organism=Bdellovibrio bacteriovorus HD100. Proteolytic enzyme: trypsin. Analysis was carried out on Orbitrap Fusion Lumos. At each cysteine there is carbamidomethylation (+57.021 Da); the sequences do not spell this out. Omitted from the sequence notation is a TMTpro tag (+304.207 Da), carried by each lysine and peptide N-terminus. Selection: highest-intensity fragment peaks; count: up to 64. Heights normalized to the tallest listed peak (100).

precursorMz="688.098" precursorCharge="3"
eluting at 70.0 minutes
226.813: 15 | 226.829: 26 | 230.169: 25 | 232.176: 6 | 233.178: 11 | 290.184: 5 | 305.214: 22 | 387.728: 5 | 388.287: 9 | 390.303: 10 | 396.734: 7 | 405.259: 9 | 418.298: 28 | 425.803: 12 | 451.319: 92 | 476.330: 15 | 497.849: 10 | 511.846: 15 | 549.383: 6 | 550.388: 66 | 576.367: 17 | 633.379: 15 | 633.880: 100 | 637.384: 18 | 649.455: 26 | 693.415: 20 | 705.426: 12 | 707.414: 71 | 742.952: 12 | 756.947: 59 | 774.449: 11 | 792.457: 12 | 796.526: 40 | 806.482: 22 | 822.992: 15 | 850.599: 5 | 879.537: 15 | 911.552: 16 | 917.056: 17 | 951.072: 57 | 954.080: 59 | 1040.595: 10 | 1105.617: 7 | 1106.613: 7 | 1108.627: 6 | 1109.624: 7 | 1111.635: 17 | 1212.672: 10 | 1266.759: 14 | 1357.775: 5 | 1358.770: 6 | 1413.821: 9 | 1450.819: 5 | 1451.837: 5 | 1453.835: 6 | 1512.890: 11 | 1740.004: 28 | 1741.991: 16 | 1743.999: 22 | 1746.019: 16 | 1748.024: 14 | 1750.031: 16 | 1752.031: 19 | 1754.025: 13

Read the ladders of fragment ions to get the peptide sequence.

The precursor has m/z 688.098 and charge 3+, which gives a neutral mass of 2061.272 Da.

Beginning at water plus a proton (19.018), read the y ions from the C-terminus:
y1 451.319: +432.301 = K(+304.21)
y2 550.388: +99.069 = V
y3 649.455: +99.067 = V
y4 796.526: +147.071 = F
y5 911.552: +115.026 = D
y6 1040.595: +129.043 = E
y7 1111.635: +71.040 = A
y8 1212.672: +101.037 = T
From the final y ion to the whole peptide (MH+): 849.61 = a gap that fits K(+304.21) + L/I, after taking off the terminal +304.21 (order open)

b series, reading in from the N-terminus, initial value a proton (1.007):
b1 418.298: +417.291 = L/I with the terminal +304.21
b2 850.599: +432.301 = K(+304.21)
b? 1266.759: +416.160 = a gap that this step does not resolve
b? 1413.821: +147.062 = F
b? 1512.890: +99.069 = V
From the last b ion up to MH+ less water: 531.38 = a gap that fits K(+304.21) + V (order open)

This spectrum was matched to IKTAEDFVVK, which has a computed mass of 2061.266 Da. The ladders do not distinguish L from I.

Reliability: very strong
Marked peaks: 305.21 cleaved tag | 390.30 a1 | 418.30 b1 | 425.80 b2++ | 451.32 y1 | 476.33 b3++ | 511.85 b4++ | 550.39 y2 | 576.37 b5++ | 633.88 b6++ | 649.46 y3 | 707.41 b7++ | 756.95 b8++ | 796.53 y4 | 806.48 b9++ | 822.99 y9++ | 850.60 b2 | 911.55 y5 | 1040.60 y6 | 1111.64 y7 | 1212.67 y8 | 1266.76 b6 | 1413.82 b7 | 1512.89 b8